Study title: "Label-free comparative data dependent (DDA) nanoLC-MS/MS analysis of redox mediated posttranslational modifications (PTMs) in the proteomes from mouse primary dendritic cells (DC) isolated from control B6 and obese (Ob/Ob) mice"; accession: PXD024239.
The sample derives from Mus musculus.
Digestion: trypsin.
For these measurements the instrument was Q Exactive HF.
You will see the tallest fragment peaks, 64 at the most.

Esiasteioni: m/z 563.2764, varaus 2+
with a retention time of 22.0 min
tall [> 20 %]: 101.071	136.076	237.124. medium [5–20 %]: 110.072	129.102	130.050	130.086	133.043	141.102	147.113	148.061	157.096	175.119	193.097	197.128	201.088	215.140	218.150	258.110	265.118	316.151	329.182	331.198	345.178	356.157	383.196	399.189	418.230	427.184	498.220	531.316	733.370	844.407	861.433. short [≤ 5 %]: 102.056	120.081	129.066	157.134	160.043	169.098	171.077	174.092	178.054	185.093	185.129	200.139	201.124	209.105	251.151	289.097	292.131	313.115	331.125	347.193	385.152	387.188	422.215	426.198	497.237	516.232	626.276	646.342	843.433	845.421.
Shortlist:
  TYQSDLAEAK (0.99)
Modifications: none; Precursor mass error: +2.9 ppm; Explained intensity: 63%; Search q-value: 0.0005; Source protein: Ras GTPase-activating-like protein IQGAP1 (Iqgap1, Q9JKF1); Protein's organism: Mus musculus; Precursor neutral mass: 1124.538 Da; Specificity: one end was not made by the enzyme
Interpreted peaks: 147.11 y1, 218.15 y2, 347.19 y3, 418.23 y4, 531.32 y5, 646.34 y6, 733.37 y7, 861.43 y8, 265.12 b2, 129.10 y1-H2O, 130.09 y1-NH3, 200.14 y2-H2O, 201.12 y2-NH3, 329.18 y3-H2O, 844.41 y8-NH3, 422.22 y8-H2O++, 237.12 a2, 157.13 int. LA-CO, 185.13 int. LA, 201.09 int. AE, 292.13 int. YQ, 313.12 int. QSD-H2O, 316.15 int. SDL, 331.13 int. QSD, 387.19 int. SDLA, 101.07 imm(Q), 102.06 imm(E), 136.08 imm(Y)